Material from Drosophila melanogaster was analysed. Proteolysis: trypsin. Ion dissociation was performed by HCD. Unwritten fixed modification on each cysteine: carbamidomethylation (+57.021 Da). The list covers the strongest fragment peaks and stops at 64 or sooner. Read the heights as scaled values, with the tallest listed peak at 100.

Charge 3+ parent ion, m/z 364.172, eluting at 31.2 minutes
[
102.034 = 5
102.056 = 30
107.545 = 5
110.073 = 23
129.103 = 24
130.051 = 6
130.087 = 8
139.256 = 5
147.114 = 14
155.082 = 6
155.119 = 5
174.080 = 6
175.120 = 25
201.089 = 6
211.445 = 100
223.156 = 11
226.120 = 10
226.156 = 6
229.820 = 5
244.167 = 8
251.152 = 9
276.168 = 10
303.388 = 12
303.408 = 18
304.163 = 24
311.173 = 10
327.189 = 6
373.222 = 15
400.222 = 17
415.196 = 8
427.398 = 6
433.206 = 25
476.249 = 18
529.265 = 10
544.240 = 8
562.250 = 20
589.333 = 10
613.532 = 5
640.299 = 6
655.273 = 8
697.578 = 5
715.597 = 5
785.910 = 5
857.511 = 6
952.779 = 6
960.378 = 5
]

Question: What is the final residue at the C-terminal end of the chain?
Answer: It is arginine (R).

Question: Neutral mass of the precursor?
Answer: The calculation (m/z − 1.00728) × 3 returns 1089.494 Da.

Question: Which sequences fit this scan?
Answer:
  KAEAEEEER - confident, 99%

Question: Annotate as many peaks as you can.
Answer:
  102.056 immonium E
  175.120 y1
  304.163 y2
  311.173 b3-H2O
  400.222 b4
  415.196 y3-H2O
  433.206 y3
  529.265 b5
  544.240 y4-H2O
  562.250 y4
  640.299 b6-H2O

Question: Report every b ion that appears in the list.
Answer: b4 and b5.

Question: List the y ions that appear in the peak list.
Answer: y1, y2, y3 and y4.

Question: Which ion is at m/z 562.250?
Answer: What appears at m/z 562.250 is y4, namely the last 4 residues (EEER), charge 1+.

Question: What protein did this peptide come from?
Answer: Putative apoptosis-inducing factor 1, mitochondrial (AIF, Q9VQ79), residues 225 to 233; it is shared, with other genes numbering 1.